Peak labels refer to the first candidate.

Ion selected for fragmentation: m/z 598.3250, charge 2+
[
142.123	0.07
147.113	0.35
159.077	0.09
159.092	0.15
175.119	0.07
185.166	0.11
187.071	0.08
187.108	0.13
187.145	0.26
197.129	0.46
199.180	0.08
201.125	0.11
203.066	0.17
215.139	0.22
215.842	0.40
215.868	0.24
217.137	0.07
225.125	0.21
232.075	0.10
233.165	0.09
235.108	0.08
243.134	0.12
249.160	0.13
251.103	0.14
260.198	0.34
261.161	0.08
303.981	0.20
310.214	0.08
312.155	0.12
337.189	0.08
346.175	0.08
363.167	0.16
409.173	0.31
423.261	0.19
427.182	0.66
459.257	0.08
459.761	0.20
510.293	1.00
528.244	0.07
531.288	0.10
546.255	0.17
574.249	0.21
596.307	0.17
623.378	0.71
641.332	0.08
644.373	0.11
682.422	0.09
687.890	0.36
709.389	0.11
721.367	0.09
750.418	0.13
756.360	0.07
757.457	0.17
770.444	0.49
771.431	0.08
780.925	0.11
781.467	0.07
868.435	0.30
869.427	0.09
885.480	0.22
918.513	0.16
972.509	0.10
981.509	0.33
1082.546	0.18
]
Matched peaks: y1 +K = 147.113, y6 = 721.367, y7 +F = 868.435, y8 +L = 981.509, y9 +T = 1082.546, b2 +IT = 215.139, b2-H2O = 197.129, b3-H2O = 310.214, a2 = 187.145
ID: ITLFQSLMDK
Est. probability: 99%
Runners-up: none in contention
Mods: none
Calculated mass: 1194.6318 Da
Mass error: +3.0 ppm
Explained intensity: 18%
Protein's organism: Bos taurus
Observed mass: 1194.635 Da

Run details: Sample organism: Bos taurus. Experimental condition: material: testes parenchyma. Protease used: trypsin. Peptides were fragmented with HCD and the spectra were recorded on Q Exactive.